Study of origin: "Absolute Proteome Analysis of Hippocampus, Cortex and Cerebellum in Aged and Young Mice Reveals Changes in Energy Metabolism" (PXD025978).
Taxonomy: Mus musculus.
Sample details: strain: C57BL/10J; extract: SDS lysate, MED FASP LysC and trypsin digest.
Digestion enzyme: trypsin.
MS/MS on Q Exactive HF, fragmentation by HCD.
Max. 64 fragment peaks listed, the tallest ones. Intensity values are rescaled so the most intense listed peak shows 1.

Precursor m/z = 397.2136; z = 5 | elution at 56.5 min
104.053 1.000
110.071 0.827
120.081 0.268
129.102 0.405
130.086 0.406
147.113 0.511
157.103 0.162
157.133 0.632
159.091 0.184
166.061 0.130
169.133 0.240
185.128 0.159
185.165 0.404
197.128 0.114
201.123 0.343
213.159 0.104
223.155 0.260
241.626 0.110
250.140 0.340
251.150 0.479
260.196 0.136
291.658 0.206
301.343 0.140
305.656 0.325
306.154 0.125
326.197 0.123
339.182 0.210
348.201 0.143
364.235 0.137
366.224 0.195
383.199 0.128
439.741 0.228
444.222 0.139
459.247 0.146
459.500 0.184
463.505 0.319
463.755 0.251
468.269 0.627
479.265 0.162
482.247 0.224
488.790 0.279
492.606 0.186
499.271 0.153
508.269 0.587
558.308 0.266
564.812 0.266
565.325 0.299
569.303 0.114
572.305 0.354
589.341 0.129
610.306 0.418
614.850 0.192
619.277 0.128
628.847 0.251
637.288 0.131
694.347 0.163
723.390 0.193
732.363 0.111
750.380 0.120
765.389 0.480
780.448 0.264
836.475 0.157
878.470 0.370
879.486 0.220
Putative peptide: MPRNNQLLHLAFREDK (strong)
PTMs: none | Formula: C86H140N28O24S | Precursor mass error: +0.0 ppm | Matched intensity: 41% | Cleavages seen: 7 of 15 | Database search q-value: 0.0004 | Organism: Mus musculus | Precursor neutral mass: 1981.032 Da | Residues whose order the peaks leave open: M1-L7, R13-D15
Assignments:
104.053 1.000 "imm M"
110.071 0.827 "imm H"
120.081 0.268 "imm F"
129.102 0.405 "y1-H2O"
130.086 0.406 "y1-NH3"
147.113 0.511 "y1"
157.103 0.162 "?"
157.133 0.632 "?"
159.091 0.184 "?"
166.061 0.130 "?"
169.133 0.240 "?"
185.128 0.159 "?"
185.165 0.404 "?"
197.128 0.114 "?"
201.123 0.343 "?"
213.159 0.104 "?"
223.155 0.260 "?"
241.626 0.110 "?"
250.140 0.340 "?"
251.150 0.479 "?"
260.196 0.136 "?"
291.658 0.206 "?"
301.343 0.140 "?"
305.656 0.325 "?"
306.154 0.125 "?"
326.197 0.123 "?"
339.182 0.210 "y8(3+)"
348.201 0.143 "?"
364.235 0.137 "int LLH"
366.224 0.195 "?"
383.199 0.128 "y6(2+)"
439.741 0.228 "y7(2+)"
444.222 0.139 "?"
459.247 0.146 "?"
459.500 0.184 "?"
463.505 0.319 "?"
463.755 0.251 "?"
468.269 0.627 "?"
479.265 0.162 "b12(3+)"
482.247 0.224 "int PRNN"
488.790 0.279 "?"
492.606 0.186 "?"
499.271 0.153 "?"
508.269 0.587 "y8(2+)"
558.308 0.266 "?"
564.812 0.266 "y9(2+)"
565.325 0.299 "?"
569.303 0.114 "?"
572.305 0.354 "?"
589.341 0.129 "?"
610.306 0.418 "int PRNNQ"
614.850 0.192 "?"
619.277 0.128 "?"
628.847 0.251 "?"
637.288 0.131 "?"
694.347 0.163 "y5"
723.390 0.193 "int PRNNQL"
732.363 0.111 "?"
750.380 0.120 "?"
765.389 0.480 "y6"
780.448 0.264 "?"
836.475 0.157 "?"
878.470 0.370 "y7"
879.486 0.220 "?"